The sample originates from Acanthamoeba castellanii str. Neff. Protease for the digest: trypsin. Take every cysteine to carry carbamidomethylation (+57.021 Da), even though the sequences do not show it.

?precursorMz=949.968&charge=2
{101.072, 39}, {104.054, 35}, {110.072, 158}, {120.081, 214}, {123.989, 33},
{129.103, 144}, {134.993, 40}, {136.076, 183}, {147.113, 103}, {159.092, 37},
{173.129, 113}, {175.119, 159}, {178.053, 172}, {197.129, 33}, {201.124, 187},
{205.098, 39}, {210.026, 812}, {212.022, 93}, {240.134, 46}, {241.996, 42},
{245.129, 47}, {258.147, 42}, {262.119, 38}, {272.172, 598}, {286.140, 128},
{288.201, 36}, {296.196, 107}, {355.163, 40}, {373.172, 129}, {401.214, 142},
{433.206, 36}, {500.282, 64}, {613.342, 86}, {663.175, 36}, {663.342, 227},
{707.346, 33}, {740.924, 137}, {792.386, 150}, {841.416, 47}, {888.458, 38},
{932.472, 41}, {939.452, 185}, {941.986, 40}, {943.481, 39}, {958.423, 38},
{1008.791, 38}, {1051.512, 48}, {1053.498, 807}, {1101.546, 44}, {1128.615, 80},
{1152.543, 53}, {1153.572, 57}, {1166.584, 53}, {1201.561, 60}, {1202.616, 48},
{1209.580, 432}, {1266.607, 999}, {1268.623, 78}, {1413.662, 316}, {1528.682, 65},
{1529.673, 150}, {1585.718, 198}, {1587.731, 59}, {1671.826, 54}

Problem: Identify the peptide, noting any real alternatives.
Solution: LSLGDFGGVNFEYVEPR
How sure: secure

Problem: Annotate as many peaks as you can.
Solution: 1266.61 y11; 1053.50 y8; 272.17 y2; 1209.58 y10; 1413.66 y12; 663.34 y5; 120.08 Imm-F; 1585.72 y14; 201.12 b2; 939.45 y7; 136.08 Imm-Y; 175.12 y1; 792.39 y6; 401.21 y3; 373.17 int(SLGD); 286.14 int(LGD); 173.13 a2; 296.20 b3-H2O; 1528.68 y13; 500.28 y4; 205.10 int(FG); 262.12 int(NF); 433.21 int(LGDF); 707.35 y12++

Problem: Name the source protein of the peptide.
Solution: C2 domain containing protein (ACA1_296350, L8HK08), residues 121 to 137.

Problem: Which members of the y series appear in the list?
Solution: y1, y2, y3, y4, y5, y6, y7, y8, y10, y11, y12, y13 and y14.